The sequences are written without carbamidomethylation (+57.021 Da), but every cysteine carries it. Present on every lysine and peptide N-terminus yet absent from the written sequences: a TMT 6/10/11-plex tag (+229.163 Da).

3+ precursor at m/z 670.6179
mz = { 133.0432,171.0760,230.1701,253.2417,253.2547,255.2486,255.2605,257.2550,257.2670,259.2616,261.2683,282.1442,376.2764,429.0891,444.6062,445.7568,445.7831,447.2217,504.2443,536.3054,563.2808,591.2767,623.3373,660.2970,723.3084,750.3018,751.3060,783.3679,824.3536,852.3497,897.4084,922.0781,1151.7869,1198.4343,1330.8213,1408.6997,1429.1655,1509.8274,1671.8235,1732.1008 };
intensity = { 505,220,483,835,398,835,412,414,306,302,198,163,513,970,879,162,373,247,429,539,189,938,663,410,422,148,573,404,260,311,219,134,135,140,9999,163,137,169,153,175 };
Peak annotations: immonium C(cam) at 133.0432, whole tag at 230.1701, y1 at 376.2764, b2 at 447.2217, b3 at 504.2443, y2 at 536.3054, a4 at 563.2808, b4 at 591.2767, y3 at 623.3373, a5 at 723.3084, b5 at 751.3060, y4 at 783.3679, a6 at 824.3536, b6 at 852.3497, y5 at 897.4084
Best hit: CGGSCTCTNCSCK [99%]
Mods: only the fixed ones | Elemental formula: C69[13C]8H130N22[15N]2O28S5 | Calculated mass: 2008.8299 Da | Bonds covered: 10 of 12 | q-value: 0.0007 | Protein: Metallothionein (A0A3Q2FS41) | Residues: 13-25 | Taxon: Cyprinodon variegatus | Observed mass: 2008.832 Da

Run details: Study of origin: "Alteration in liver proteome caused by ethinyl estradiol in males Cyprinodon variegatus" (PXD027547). Taxon: Cyprinodon variegatus. Conditions of this sample: run type: fraction series; material: liver; sex: male; TMT mix: 5 ethinyl estradiol 100 ng/L pools and 5 solvent control (DMSO) pools; time: 7 days exposure. Enzyme used for proteolysis: trypsin. Mass spectrometer used: LTQ Orbitrap Elite.